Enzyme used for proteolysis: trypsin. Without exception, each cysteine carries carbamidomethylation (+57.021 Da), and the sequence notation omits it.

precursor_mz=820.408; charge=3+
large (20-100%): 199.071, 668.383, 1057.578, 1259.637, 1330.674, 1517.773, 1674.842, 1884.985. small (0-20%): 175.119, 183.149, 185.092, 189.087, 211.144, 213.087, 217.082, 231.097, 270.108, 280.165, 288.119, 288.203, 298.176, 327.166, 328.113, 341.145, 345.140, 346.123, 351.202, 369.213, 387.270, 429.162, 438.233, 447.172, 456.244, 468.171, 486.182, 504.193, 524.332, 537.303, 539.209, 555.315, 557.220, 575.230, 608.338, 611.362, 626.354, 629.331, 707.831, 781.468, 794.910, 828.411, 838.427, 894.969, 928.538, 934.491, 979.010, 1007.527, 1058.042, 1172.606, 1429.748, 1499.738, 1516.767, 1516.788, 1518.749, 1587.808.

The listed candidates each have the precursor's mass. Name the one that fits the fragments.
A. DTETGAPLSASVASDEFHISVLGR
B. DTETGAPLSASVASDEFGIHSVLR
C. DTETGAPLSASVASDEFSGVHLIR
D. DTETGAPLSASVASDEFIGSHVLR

Answer: D

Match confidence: firm, 99%
Annotation: 175.119 y1, 288.203 y2, 387.270 y3, 524.332 y4, 611.362 y5, 668.383 y6, 781.468 y7, 928.538 y8, 1057.578 y9, 1172.606 y10, 1259.637 y11, 1330.674 y12, 1429.748 y13, 1516.767 y14, 1587.808 y15, 1674.842 y16, 1884.985 y18, 217.082 b2, 346.123 b3, 447.172 b4, 504.193 b5, 575.230 b6, 1499.738 y14-NH3, 199.071 b2-H2O, 328.113 b3-H2O, 429.162 b4-H2O, 486.182 b5-H2O, 557.220 b6-H2O, 189.087 a2, 183.149 int(PL-CO), 211.144 int(PL), 213.087 int(TE-H2O), 231.097 int(TE), 270.108 int(ETG-H2O), 280.165 int(PLS-H2O), 288.119 int(ETG), 298.176 int(PLS), 327.166 int(TGAP), 369.213 int(APLS), 456.244 int(PLSAS), 555.315 int(PLSASV)